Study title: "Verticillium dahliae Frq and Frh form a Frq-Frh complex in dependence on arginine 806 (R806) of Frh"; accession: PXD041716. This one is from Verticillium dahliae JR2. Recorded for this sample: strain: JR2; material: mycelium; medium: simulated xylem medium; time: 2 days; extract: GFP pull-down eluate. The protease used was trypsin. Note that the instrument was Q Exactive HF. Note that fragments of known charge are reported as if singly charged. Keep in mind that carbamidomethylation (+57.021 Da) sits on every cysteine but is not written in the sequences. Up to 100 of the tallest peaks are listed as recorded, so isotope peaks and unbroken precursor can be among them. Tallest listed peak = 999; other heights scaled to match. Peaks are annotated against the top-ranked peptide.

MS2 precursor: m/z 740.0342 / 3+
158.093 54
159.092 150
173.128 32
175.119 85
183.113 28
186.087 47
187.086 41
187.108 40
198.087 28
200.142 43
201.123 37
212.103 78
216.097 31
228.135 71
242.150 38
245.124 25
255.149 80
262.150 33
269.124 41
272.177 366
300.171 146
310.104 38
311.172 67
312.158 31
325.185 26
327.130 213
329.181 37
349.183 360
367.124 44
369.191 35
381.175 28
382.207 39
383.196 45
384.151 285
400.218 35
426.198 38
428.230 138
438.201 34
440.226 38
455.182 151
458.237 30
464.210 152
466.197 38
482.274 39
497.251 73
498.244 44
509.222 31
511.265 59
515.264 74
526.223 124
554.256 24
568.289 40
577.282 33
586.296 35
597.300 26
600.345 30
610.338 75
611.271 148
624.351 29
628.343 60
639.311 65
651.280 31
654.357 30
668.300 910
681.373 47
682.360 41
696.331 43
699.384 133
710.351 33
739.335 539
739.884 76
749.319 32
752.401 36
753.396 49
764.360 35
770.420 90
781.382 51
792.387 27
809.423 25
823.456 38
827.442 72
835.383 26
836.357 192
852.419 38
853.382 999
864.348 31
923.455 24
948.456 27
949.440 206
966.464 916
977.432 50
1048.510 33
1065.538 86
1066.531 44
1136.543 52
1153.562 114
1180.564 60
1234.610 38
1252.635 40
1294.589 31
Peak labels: y_1 (175.119), y_2 (262.150), y_3 (349.183), y_4 (464.210), y_5 (611.271), y_6 (668.300), y_8 (853.382), y_9 (966.464), y_10 (1065.538), y_11 (1180.564), y_12 (1294.589), y_13^2+ (696.331), y_17^2+ (852.419), b_2 (300.171), b_3 (428.230), b_4 (515.264), b_5 (628.343), b_6 (699.384), b_7 (770.420), b_8 (827.442), b_11 (1153.562), b_12 (1252.635), y_1-NH3 (158.093), y_2-NH3 (245.124), y_6-NH3 (651.280), y_8-NH3 (836.357), y_9-H2O (948.456), y_9-NH3 (949.440), y_10-NH3 (1048.510), b_4-H2O (497.251), b_5-H2O (610.338), b_6-H2O (681.373), b_6-NH3 (682.360), b_7-H2O (752.401), b_7-NH3 (753.396), b_8-H2O (809.423), b_11-NH3 (1136.543), b_12-H2O (1234.610), a_2 (272.177), internal SL-CO (173.128), internal SL-H2O (183.113), internal NA (186.087), internal QS-H2O (198.087), internal SL (201.123), internal PN (212.103), internal QS (216.097), internal LN (228.135), internal IQ (242.150), internal GPN (269.124), internal IQS-H2O (311.172), internal PND (327.130), internal IQS (329.181), internal GPND (384.151), internal QSLA (400.218), internal PNDV (426.198), immonium W (159.092)
First choice: WIQSLAAGPNDVLNAGFDSSR (prob. 0.99)
Mods: none; Formula: C97H148N28O32; Calculated mass: 2217.0814 Da; Error: -0.3 ppm; Explained intensity: 75%; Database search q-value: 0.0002; Measured neutral mass: 2217.081 Da